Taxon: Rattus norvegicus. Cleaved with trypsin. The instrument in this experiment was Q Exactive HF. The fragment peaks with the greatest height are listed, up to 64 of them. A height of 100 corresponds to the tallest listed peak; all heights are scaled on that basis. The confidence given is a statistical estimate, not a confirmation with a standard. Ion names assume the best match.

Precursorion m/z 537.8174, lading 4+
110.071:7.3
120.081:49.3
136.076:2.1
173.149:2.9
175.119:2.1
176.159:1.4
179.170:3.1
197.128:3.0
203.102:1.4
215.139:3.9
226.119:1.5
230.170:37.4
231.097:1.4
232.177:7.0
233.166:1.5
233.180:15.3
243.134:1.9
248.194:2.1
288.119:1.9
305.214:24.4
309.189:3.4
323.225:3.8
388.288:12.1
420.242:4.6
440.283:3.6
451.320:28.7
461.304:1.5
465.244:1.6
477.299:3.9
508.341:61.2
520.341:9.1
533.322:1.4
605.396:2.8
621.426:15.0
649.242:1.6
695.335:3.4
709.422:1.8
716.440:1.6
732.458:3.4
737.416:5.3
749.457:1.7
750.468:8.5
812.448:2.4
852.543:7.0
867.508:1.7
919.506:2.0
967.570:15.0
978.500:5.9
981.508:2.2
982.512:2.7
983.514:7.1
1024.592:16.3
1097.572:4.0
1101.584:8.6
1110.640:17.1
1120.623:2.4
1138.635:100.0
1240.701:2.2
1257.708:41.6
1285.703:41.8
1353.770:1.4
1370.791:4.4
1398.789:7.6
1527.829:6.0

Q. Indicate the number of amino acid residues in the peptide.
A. 11 residues in total.

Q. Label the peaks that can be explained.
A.
- y1 +K[+304.2071], 451.320
- y2 +G, 508.341
- y3 +L, 621.426
- y4 +E, 750.468
- b1 +[+304.2071]-D, 420.242
- b2 +K[+304.2071], 852.543
- b3 +D, 967.570
- b4 +G, 1024.592
- b5 +N, 1138.635
- b6 +F, 1285.703
- b7 +L, 1398.789
- b8 +E, 1527.829
- y4-H2O, 732.458
- b5-H2O, 1120.623
- b9-NH3 2+, 812.448
- a5, 1110.640
- a6, 1257.708
- a7, 1370.791
- int(LE-CO), 215.139
- int(LE), 243.134
- immonium F, 120.081
- tag ion, 305.214

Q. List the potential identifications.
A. [+304.2071]-DK[+304.2071]DGNFLELGK[+304.2071]
Certainty: 99%

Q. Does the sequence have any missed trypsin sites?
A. Cleavage did not occur after K2; the total is 1.

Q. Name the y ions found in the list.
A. y1, y2, y3 and y4.

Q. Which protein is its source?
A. Voltage-dependent calcium channel subunit alpha-2/delta-3 (Cacna2d3, Q8CFG5), residues 140 to 150.